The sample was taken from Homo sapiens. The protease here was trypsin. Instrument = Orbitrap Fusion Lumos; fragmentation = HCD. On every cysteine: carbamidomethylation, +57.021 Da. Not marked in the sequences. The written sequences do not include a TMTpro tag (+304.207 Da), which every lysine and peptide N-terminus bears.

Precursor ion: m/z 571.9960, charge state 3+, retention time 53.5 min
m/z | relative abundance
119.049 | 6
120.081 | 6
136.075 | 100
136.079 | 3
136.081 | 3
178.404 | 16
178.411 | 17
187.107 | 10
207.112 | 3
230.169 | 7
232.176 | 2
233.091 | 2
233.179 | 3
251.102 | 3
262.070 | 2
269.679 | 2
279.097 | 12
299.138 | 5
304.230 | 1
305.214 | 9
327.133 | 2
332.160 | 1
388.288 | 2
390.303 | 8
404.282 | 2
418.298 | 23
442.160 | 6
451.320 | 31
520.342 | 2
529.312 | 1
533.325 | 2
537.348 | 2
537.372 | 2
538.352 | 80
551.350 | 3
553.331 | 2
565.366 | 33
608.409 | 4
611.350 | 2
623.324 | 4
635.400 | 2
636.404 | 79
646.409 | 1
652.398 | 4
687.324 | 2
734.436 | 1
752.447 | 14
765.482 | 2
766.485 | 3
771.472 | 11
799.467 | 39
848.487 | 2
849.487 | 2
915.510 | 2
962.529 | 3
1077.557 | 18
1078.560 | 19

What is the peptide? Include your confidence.
IFAYYDVSK
Probability correct: 0.99

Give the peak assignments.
{"Imm-Y": 136.075, "y2": 538.352, "b3": 636.404, "b4": 799.467, "b2": 565.366, "y1": 451.320, "b1": 418.298, "b6 13C": 1078.560, "b6": 1077.557, "y4": 752.447, "int(YD)": 279.097, "a4": 771.472, "int(VS)": 187.107, "whole tag": 305.214, "a1": 390.303, "Imm-F": 120.081, "int(YYD)": 442.160, "int(YY-CO)": 299.138, "a3": 608.409, "int(YD-CO)": 251.102, "b5": 962.529, "y2-H2O": 520.342, "y5": 915.510, "y2++": 269.679, "int(YY)": 327.133, "a2": 537.372, "y4-H2O": 734.436}

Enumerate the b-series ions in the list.
b1, b2, b3, b4, b5 and b6.

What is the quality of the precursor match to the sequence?
The calculated value is m/z 571.9951, and the resulting error is +1.6 ppm.

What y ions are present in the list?
y1, y2, y4 and y5.